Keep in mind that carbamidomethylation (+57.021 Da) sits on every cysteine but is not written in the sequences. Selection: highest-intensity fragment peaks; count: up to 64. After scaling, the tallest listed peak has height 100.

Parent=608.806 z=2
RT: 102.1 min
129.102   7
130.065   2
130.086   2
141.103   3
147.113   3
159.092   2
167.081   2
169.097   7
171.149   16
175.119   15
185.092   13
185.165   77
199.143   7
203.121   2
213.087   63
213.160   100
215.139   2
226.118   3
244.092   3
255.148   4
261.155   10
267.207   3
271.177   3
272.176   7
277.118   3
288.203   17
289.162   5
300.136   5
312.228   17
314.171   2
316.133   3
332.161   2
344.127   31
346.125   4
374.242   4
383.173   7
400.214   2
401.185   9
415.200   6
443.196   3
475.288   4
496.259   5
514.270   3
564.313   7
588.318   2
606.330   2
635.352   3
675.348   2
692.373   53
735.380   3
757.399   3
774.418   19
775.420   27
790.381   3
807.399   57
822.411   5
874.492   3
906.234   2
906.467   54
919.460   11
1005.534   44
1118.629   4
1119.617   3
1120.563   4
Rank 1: PDMVPAMTINK
Confidence: secure
Formula: C52H89N13O16S2; Bonds covered: 8 of 10; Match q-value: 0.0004; Protein: Acetyl-CoA acetyltransferase (Acetoacetyl-CoA thiolase) (phaA, Q1LNN6); Location: 76-86; Organism: Cupriavidus metallidurans; Neutral mass: 1215.597 Da; Peptide ends: one end was not made by the enzyme
Fragment matches:
129.102   7 (y1-H2O)
130.065   2 (unknown)
130.086   2 (y1-NH3)
141.103   3 (unknown)
147.113   3 (y1)
159.092   2 (unknown)
167.081   2 (unknown)
169.097   7 (unknown)
171.149   16 (unknown)
175.119   15 (unknown)
185.092   13 (a2)
185.165   77 (unknown)
199.143   7 (unknown)
203.121   2 (unknown)
213.087   63 (b2)
213.160   100 (unknown)
215.139   2 (unknown)
226.118   3 (unknown)
244.092   3 (unknown)
255.148   4 (unknown)
261.155   10 (y2)
267.207   3 (unknown)
271.177   3 (unknown)
272.176   7 (unknown)
277.118   3 (unknown)
288.203   17 (unknown)
289.162   5 (unknown)
300.136   5 (internal PAM)
312.228   17 (unknown)
314.171   2 (unknown)
316.133   3 (a3)
332.161   2 (unknown)
344.127   31 (b3)
346.125   4 (unknown)
374.242   4 (y3)
383.173   7 (unknown)
400.214   2 (unknown)
401.185   9 (internal PAMT)
415.200   6 (a4)
443.196   3 (b4)
475.288   4 (y4)
496.259   5 (unknown)
514.270   3 (internal PAMTI)
564.313   7 (unknown)
588.318   2 (y5-H2O)
606.330   2 (y5)
635.352   3 (unknown)
675.348   2 (unknown)
692.373   53 (unknown)
735.380   3 (unknown)
757.399   3 (y7-NH3)
774.418   19 (y7)
775.420   27 (unknown)
790.381   3 (unknown)
807.399   57 (unknown)
822.411   5 (unknown)
874.492   3 (unknown)
906.234   2 (unknown)
906.467   54 (unknown)
919.460   11 (unknown)
1005.534   44 (unknown)
1118.629   4 (unknown)
1119.617   3 (unknown)
1120.563   4 (unknown)

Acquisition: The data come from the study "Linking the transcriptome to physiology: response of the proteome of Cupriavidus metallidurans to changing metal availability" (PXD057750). The sample under study is from Cupriavidus metallidurans CH34. Proteolytic enzyme: trypsin. Which instrument and fragmentation? Orbitrap Exploris 480 and HCD.